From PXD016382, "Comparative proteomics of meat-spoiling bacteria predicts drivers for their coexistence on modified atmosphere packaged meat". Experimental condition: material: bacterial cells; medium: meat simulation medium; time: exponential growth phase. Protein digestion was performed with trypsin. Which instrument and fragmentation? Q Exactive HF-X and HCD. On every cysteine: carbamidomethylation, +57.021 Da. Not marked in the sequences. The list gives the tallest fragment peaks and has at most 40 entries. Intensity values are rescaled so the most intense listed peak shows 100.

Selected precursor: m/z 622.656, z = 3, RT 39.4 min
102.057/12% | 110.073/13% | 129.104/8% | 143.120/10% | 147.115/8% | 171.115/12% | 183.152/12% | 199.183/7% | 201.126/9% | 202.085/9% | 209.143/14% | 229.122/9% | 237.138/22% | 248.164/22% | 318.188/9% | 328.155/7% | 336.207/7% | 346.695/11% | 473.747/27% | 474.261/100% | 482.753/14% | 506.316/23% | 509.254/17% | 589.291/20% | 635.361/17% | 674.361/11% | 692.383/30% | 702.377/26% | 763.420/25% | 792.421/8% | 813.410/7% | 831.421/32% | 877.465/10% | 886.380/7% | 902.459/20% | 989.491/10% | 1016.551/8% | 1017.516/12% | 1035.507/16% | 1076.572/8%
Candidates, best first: {"HVVGLEGANSAEIDPETK": "99%"}
Modified residues: none; Explained intensity: 81%; Backbone bonds with an ion: 14 of 17; Protein match: CTP synthase (pyrG, A0A1D2JY35); Position in protein: 394-411; Observed mass: 1864.946 Da; Stretches of unproven order: H1-V2, G4-L5, P15-E16
Peak identities:
ion	m/z
y(1)	147.115
y(2)	248.164
y(4)	474.261
y(5)	589.291
y(6)	702.377
y(7)	831.421
y(8)	902.459
y(9)	989.491
b(2)	237.138
b(3)	336.207
b(5)	506.316
b(6)	635.361
b(7)	692.383
b(7)^2	346.695
b(8)	763.420
b(9)	877.465
b(10)^2	482.753
y(1)-18	129.104
y(4)-17^2	229.122
y(7)-18	813.410
b(10)-18^2	473.747
a(2)	209.143
int(GL-28)	143.120
int(GL)	171.115
int(NS)	202.085
int(PET)	328.155
imm. E	102.057
imm. H	110.073